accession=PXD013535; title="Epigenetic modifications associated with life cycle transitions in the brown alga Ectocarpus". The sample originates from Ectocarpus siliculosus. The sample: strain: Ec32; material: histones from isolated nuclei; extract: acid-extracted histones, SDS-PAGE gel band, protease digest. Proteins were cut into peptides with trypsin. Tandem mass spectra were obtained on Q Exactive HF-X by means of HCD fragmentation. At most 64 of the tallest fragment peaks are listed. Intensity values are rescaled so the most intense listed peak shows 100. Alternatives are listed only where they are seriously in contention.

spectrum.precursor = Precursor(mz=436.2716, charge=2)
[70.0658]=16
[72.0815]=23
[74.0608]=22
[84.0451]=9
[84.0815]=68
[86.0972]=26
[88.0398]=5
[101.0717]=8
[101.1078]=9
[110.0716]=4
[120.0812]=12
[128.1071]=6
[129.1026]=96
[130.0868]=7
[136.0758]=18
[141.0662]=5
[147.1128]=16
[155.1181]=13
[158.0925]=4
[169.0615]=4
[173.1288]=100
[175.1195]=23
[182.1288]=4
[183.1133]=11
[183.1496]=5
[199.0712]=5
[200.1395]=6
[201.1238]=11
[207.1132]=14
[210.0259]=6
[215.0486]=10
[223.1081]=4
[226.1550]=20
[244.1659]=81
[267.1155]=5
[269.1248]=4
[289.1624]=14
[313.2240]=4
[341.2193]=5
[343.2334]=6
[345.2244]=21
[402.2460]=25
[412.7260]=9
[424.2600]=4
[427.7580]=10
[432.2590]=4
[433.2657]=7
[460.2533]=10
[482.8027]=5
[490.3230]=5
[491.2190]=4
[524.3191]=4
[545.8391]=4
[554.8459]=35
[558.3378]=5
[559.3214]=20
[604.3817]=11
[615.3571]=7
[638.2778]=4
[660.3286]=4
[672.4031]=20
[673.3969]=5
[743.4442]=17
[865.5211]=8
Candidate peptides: {"KAIVDGLR": 0.99}
Theoretical neutral mass: 870.5287 Da; Precursor error: -0.1 ppm; Intensity explained: 29%; Cleavages seen: 6 of 7; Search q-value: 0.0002; Measured neutral mass: 870.529 Da
Fragment ions:
84.0815 → immonium K-NH3
86.0972 → immonium L/I
175.1195 → y1+
72.0815 → immonium V
345.2244 → y3+
672.4031 → y6+
559.3214 → y5+
743.4442 → y7+
183.1133 → b2-NH3+
427.7580 → p-NH3++
460.2533 → y4+
101.1078 → a1+
200.1395 → b2+
88.0398 → immonium D
313.2240 → b3+
182.1288 → b2-H2O+
158.0925 → y1-NH3+